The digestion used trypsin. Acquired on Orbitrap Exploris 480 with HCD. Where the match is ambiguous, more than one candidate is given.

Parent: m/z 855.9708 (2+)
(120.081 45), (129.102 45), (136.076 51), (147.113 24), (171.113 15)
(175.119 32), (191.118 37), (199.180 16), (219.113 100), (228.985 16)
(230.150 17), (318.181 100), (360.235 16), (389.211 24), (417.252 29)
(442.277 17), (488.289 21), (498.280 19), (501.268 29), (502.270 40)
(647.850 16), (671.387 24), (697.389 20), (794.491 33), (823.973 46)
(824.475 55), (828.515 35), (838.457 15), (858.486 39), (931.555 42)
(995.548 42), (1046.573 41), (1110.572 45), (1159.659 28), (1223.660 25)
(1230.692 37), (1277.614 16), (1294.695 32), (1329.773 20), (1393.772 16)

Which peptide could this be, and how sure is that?
AFVVALDHGLVM(ox)GPLR
Est. probability: 0.99
Runners-up: none close

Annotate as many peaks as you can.
immonium F at 120.081, int(VA) at 171.113, y(1) at 175.119, a(2) at 191.118, b(2) at 219.113, b(3) at 318.181, b(4) at 417.252, y(4) at 442.277, b(5) at 488.289, y(9)++ at 498.280, y(12)++ at 647.850, y(13)++ at 697.389, y(8)-CH4SO at 794.491, prec-CH4SO++ at 823.973, prec-CH4SO++ iso1 at 824.475, y(8) at 858.486, y(9) at 995.548, y(10)-CH4SO at 1046.573, y(10) at 1110.572, y(11)-CH4SO at 1159.659, y(11) at 1223.660, y(12)-CH4SO at 1230.692, y(12) at 1294.695, y(13)-CH4SO at 1329.773, y(13) at 1393.772

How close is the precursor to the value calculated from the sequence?
The error is -1.0 ppm relative to the theoretical m/z of 855.9716.